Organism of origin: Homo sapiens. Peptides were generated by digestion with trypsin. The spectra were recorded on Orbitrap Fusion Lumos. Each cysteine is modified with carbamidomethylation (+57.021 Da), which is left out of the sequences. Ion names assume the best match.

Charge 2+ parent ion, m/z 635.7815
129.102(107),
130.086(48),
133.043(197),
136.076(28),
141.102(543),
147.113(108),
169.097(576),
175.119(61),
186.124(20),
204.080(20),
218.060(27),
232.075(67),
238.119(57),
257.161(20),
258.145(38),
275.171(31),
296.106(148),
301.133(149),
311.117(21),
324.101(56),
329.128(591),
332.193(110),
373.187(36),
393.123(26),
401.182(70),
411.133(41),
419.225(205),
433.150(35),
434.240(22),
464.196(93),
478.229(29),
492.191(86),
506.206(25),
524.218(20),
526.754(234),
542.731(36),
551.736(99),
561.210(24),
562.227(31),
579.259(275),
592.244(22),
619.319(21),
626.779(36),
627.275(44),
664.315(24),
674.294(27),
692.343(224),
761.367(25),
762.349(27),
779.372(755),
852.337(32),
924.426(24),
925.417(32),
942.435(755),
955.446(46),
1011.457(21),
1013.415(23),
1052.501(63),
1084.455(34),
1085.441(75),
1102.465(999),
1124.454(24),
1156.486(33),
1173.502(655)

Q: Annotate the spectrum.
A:
y1-H2O	129.102
y1-NH3	130.086
imm C(cam)	133.043
imm Y	136.076
a2	141.102
y1	147.113
b2	169.097
internal AC-CO	204.080
internal AC	232.075
y2-H2O	257.161
y2-NH3	258.145
y2	275.171
internal CY-CO	296.106
a3	301.133
b3-H2O	311.117
internal CY	324.101
b3	329.128
y3	332.193
internal CYS-H2O	393.123
internal CYS	411.133
y4	419.225
internal CSGQ	433.150
a4	464.196
b4	492.191
internal CYSL	524.218
y9-H2O 2+	542.731
y9 2+	551.736
b5-H2O	561.210
y5-NH3	562.227
y5	579.259
precursor-H2O 2+	626.779
precursor-H2O 2+ 13C	627.275
b6-H2O	674.294
y6	692.343
y7-H2O	761.367
y7-NH3	762.349
y7	779.372
b7	852.337
y8-H2O	924.426
y8-NH3	925.417
y8	942.435
y9-H2O	1084.455
y9-NH3	1085.441
y9	1102.465
b10	1124.454
y10-NH3	1156.486
y10	1173.502

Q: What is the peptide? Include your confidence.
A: PACYSLCSGQK
Chance of being right: 99%

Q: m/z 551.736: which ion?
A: m/z 551.736 represents y9 2+, namely the last 9 residues (CYSLCSGQK), charge 2+.